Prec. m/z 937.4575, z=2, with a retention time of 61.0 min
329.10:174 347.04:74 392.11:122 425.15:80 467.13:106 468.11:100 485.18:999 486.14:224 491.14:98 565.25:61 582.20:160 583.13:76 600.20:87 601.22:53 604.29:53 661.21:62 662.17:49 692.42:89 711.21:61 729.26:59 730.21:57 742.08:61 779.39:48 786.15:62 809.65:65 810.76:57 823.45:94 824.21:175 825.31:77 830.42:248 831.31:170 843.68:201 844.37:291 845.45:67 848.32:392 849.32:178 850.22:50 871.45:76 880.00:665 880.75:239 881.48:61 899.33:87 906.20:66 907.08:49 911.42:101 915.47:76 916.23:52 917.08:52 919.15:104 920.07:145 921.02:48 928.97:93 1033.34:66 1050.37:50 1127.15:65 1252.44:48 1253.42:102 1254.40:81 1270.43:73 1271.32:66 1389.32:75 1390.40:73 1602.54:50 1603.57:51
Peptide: DLYVLGYSDTFN[Deamidated]GRPR, probability 0.99
Share of listed intensity explained: 59%
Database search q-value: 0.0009
Measured neutral mass: 1872.900 Da
Residues whose order the peaks leave open: T10-F11, G13-R14, P15-R16
Peak annotations:
* 392.11 = b3
* 467.13 = y4-18
* 485.18 = y4
* 486.14 = y4 iso1
* 491.14 = b4
* 582.20 = y5-18
* 600.20 = y5
* 604.29 = b5
* 661.21 = b6
* 692.42 = y12(2+)
* 729.26 = y6-18
* 823.45 = y14(2+)
* 824.21 = b7
* 825.31 = b7 iso1
* 830.42 = y7-18
* 848.32 = y7
* 849.32 = y7 iso1
* 880.00 = y15(2+)
* 911.42 = b8
* 1033.34 = y9-17
* 1050.37 = y9
* 1252.44 = y11-18
* 1253.42 = y11-17
* 1254.40 = y11-17 iso1
* 1270.43 = y11
* 1271.32 = y11 iso1
* 1602.54 = b14
* 1603.57 = b14 iso1

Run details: Untargeted LC-MS runs of samples labelled Opuntia (prickly pear cactus), in two groups coded E and EndoR that were acquired on different occasions. Digestion of the proteins employed trypsin. The spectra were recorded with CID fragmentation. Low-resolution MS/MS; allow 0.5 m/z on fragment masses.